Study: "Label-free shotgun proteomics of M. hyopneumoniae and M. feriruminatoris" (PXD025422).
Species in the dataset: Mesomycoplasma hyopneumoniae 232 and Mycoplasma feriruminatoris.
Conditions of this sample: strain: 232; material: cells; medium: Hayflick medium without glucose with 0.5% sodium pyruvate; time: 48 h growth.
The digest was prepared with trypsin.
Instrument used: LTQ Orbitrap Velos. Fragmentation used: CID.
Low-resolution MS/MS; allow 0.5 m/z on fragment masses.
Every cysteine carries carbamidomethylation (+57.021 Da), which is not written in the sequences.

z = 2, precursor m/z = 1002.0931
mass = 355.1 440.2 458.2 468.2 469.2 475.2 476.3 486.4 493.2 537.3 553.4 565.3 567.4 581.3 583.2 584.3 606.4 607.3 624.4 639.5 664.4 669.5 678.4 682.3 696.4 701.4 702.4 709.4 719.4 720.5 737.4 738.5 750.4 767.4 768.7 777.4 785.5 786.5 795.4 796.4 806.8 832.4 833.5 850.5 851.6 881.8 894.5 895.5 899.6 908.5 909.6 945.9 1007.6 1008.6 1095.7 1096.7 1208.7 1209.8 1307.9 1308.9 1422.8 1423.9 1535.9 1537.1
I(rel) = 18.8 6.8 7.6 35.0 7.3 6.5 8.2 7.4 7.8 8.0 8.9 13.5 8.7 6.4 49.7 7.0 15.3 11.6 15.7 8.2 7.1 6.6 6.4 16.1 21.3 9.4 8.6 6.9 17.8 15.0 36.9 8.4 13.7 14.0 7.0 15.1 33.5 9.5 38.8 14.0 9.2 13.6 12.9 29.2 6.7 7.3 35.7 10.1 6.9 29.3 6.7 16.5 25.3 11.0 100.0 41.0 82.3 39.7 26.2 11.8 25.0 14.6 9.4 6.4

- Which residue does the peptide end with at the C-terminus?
  Lysine, written K.

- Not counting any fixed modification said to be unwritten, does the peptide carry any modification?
  None to report.

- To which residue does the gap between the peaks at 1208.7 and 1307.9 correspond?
  The observed gap, 99.2, agrees with the residue mass of valine (V), 99.1.

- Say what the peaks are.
  486.4: y4, 785.5: y7, 899.6: y8, 1095.7: y10, 1208.7: y11, 1307.9: y12, 1422.8: y13, 1535.9: y14, 768.7: y14++, 945.9: y17++, 468.2: b4, 581.3: b5, 696.4: b6, 795.4: b7, 908.5: b8, 1007.6: b9, 678.4: b6-H2O, 777.4: b7-H2O, 440.2: a4, 553.4: a5, 767.4: a7, 469.2: b4 isotope, 786.5: y7 isotope, 796.4: b7 isotope, 909.6: b8 isotope, 1008.6: b9 isotope, 1096.7: y10 isotope, 1209.8: y11 isotope, 1308.9: y12 isotope, 1423.9: y13 isotope, 1537.1: y14 isotope

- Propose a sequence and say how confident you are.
  #1 IPQELDVLVPNPTTILIK (very high, 99%)

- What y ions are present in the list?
  y4, y7, y8, y10, y11, y12, y13, y14 and y17.

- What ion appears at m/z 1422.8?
  That peak, m/z 1422.8, is y13: the last 13 residues (DVLVPNPTTILIK), charge 1+.

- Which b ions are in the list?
  b4, b5, b6, b7, b8 and b9.